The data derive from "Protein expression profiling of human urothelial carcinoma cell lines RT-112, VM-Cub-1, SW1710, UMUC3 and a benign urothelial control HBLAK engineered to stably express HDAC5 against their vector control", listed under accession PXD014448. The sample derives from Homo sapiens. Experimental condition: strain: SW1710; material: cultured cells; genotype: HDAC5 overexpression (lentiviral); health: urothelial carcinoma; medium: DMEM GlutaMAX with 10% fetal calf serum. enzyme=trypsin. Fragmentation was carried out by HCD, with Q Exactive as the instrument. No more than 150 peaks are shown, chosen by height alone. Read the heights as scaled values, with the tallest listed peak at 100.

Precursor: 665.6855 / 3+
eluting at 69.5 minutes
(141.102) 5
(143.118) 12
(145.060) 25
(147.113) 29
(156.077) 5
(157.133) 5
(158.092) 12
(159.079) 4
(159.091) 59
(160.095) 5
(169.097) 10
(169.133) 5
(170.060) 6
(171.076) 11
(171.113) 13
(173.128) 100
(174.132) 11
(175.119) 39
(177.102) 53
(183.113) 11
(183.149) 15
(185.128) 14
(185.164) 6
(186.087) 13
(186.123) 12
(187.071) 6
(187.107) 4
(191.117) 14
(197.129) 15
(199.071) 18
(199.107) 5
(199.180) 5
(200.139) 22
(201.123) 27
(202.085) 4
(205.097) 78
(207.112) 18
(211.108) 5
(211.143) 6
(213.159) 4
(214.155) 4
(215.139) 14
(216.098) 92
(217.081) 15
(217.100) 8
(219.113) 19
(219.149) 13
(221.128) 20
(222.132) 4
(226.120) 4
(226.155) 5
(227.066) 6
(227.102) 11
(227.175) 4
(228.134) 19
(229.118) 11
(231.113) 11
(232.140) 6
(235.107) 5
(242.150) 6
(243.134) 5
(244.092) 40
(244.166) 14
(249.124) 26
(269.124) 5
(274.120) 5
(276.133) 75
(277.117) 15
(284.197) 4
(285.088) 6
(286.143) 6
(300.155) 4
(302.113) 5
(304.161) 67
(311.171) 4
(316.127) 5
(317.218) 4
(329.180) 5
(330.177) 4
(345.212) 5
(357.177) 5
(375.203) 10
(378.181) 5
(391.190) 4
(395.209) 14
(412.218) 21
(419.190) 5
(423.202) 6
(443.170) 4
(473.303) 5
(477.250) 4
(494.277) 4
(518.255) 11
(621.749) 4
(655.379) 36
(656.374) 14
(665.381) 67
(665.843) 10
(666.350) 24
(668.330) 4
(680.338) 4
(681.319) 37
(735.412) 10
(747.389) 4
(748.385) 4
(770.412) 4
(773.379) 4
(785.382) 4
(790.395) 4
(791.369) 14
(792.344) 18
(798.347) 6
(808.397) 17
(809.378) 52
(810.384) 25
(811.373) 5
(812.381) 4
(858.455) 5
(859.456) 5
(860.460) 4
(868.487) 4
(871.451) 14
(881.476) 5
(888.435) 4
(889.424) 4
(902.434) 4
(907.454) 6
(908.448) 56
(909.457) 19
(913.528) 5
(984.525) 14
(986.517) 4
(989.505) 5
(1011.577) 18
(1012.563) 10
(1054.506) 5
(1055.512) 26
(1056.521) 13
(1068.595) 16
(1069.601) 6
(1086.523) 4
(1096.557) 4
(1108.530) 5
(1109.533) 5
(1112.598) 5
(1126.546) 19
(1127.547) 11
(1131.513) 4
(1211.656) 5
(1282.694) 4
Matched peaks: none made
Candidate: no confident match
Observed mass: 1994.035 Da